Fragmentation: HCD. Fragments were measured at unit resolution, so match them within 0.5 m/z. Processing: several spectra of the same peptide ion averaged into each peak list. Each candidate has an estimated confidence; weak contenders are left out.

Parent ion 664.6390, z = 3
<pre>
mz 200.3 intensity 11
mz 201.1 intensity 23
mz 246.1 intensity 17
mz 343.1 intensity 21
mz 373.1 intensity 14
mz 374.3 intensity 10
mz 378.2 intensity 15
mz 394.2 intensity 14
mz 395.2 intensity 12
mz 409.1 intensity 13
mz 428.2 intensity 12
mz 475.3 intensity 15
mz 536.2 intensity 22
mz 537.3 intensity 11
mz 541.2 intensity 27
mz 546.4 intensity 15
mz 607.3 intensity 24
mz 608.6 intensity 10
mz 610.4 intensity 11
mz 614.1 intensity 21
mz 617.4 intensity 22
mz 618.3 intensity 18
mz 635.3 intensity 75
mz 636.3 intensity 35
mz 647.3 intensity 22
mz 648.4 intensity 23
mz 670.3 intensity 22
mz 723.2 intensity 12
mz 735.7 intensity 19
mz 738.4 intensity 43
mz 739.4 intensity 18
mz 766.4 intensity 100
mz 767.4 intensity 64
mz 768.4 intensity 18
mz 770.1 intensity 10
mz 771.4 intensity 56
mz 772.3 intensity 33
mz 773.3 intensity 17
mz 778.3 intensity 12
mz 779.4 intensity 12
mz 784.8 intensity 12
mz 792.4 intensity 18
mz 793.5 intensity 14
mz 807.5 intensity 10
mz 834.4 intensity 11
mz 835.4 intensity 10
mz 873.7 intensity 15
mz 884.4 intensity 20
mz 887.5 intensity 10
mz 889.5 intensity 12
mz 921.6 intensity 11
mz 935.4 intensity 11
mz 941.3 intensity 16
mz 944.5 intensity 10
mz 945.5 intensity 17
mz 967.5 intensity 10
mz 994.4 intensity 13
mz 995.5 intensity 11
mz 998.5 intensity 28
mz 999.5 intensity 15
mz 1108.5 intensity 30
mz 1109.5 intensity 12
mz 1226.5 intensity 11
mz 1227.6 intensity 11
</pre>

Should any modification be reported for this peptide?
Yes; carbamidomethylation on C14.

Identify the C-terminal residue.
Lysine, i.e. K.

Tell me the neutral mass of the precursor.
Computed: 1990.895 Da. Method: (m/z − 1.00728) × 3.

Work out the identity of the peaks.
394.2 is y3, 541.2 is y4, 670.3 is y5, 771.4 is y6, 884.4 is y7, 998.5 is y8, 1226.5 is y10, 614.1 is y10^2, 373.1 is b3, 536.2 is b4, 635.3 is b5, 766.4 is b6, 994.4 is b8, 1108.5 is b9, 607.3 is a5, 738.4 is a6, 636.3 is b5 13C, 767.4 is b6 13C, 772.3 is y6 13C, 999.5 is y8 13C, 1109.5 is b9 13C, 1227.6 is y10 13C

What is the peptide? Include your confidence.
RESYVMPMNITEFC[Carbamidomethyl]SK
Match confidence: 0.99